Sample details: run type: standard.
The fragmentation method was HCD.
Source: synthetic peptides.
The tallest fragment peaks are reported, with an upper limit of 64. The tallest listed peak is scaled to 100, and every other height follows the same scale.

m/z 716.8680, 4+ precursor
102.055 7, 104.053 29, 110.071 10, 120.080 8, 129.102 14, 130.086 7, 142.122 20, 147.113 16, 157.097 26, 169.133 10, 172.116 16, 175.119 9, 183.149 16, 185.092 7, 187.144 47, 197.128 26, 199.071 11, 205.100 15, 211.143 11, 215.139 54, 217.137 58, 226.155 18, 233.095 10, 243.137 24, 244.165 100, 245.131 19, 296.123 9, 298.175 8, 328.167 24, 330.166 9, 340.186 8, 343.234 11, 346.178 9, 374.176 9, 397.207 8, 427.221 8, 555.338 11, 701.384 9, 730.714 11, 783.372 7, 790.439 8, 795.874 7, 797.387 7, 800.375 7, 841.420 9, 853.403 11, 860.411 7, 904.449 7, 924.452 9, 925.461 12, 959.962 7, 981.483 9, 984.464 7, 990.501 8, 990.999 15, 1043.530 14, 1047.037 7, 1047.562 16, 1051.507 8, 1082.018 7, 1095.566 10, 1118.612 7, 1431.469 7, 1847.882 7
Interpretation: LTMLESPLEGISHYHINLDETQVPK
Certainty: 0.90
Chemical formula: C127H202N32O41S | Calculated mass: 2863.4426 Da | Share of listed intensity explained: 73% | Cleavages seen: 10 of 24 | Neutral mass: 2863.443 Da | Order not fixed by the main ion series: L1-T2, L4-S6, E9-I16, N17-D19, E20-Q22
Interpreted peaks: y1 at 147.113, y2 at 244.165, y3 at 343.234, y6 at 701.384, y9 at 1043.530, y17(2+) at 990.501, y18(2+) at 1047.037, y19(2+) at 1095.566, y19(3+) at 730.714, b2 at 215.139, b3 at 346.178, b22(3+) at 841.420, y1-18 at 129.102, y1-17 at 130.086, y2-18 at 226.155, y17-18(2+) at 981.483, b2-18 at 197.128, b3-18 at 328.167, b17-17(2+) at 959.962, a2 at 187.144, internal SP-28 at 157.097, internal PL-28 at 183.149, internal SP at 185.092, internal TM-28 at 205.100, internal PL at 211.143, internal ML-28 at 217.137, internal TM at 233.095, internal ML at 245.131, internal SPL at 298.175, internal LES at 330.166, internal PLE at 340.186, internal MLE at 374.176, internal PLEG at 397.207, internal LESP at 427.221, imm E at 102.055, imm M at 104.053, imm H at 110.071, y17(2+)+i at 990.999